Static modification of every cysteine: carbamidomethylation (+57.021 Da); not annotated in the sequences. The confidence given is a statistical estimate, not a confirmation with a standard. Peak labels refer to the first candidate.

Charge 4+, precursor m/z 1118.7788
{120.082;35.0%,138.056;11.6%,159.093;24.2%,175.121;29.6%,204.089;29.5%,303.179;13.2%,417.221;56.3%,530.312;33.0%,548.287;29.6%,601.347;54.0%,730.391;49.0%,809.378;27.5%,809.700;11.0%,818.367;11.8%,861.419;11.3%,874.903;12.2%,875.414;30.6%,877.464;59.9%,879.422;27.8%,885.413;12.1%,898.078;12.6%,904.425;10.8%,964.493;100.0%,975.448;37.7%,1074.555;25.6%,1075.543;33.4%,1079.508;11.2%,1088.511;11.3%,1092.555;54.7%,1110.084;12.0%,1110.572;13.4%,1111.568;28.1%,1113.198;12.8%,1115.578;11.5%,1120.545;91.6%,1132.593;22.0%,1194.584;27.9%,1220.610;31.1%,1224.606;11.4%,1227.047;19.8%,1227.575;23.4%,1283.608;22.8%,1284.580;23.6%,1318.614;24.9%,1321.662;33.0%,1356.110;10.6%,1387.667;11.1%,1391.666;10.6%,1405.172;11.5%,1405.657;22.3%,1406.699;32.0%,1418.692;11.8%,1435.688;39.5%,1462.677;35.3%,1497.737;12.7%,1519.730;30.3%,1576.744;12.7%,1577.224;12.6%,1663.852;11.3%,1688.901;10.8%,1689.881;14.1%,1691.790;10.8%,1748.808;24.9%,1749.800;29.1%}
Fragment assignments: y8 (964.493); y7 (877.464); y3 (417.221); y9 (1092.555); y5 (601.347); y6 (730.391); y12 (1435.688); b26+++ (975.448); b26++ (1462.677); immonium F (120.082); y9-NH3 (1075.543); y4 (530.312); y11 (1321.662); y10 (1220.610); y1 (175.121); b15 iso1 (1749.800); y9-H2O (1074.555); b15 (1748.808); b23-NH3++ (1318.614); immonium W (159.093); b22++ (1283.608); b21++ (1227.047); y2 (303.179); b15++ (874.903); y12-NH3 (1418.692); b21+++ (818.367); b25++ (1405.172); b11 (1224.606); b12 (1387.667)
Potential peptides:
1. [-17.0265]-QTGRPEMVVGWYHSHPGFGCWLSGVDINTQQSFEALNQR (confidence 90%)
Modifications: cyclisation to pyroglutamate on the N-terminus | Theoretical neutral mass: 4471.0651 Da | Error: +4.7 ppm | Order taken from the database: Q1-W11, H13-H15, P16-W21, S23-V25

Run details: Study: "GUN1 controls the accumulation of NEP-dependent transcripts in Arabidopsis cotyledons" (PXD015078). The sample was taken from Arabidopsis thaliana. The sample: strain: Col-0; genotype: wild type; material: seedlings (cotyledons); treatment: lincomycin; time: 6 days after sowing; extract: soluble protein fraction. The digesting enzyme was trypsin. Measured on Q Exactive.